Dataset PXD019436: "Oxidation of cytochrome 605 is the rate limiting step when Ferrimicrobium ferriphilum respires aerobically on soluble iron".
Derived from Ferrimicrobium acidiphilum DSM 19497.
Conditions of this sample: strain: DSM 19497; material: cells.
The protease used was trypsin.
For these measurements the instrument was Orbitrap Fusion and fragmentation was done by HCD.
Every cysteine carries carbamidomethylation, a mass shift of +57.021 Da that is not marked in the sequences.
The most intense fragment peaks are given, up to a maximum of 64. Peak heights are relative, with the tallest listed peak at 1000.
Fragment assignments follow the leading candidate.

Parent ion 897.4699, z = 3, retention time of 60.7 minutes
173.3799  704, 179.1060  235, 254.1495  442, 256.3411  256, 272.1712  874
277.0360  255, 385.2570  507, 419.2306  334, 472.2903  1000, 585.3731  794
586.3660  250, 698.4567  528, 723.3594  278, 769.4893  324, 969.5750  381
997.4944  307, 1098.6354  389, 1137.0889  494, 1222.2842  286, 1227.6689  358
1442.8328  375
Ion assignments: {"y(2)": 272.1712, "y(3)": 385.2570, "y(4)": 472.2903, "y(5)": 585.3731, "y(6)": 698.4567, "y(7)": 769.4893, "y(9)": 969.5750, "y(11)": 1227.6689, "b(4)": 419.2306, "b(3)-18": 254.1495}
ID: ASLFPSMTVESVTLEEAEALLSLPR
Conf.: probable, 90%
Not ruled out: none
Modifications: none
Calculated mass: 2689.3884 Da
Precursor error: -0.2 ppm
Share of listed intensity explained: 59%
Bonds covered: 9 of 24
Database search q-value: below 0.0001
Protein: DNA topoisomerase 1 (topA, A0A0D8FUM1)
Position in protein: 712-736
Protein's organism: Ferrimicrobium acidiphilum
Measured neutral mass: 2689.388 Da
Residues whose order the peaks leave open: A1-F4, P5-L14, A17-E18, P24-R25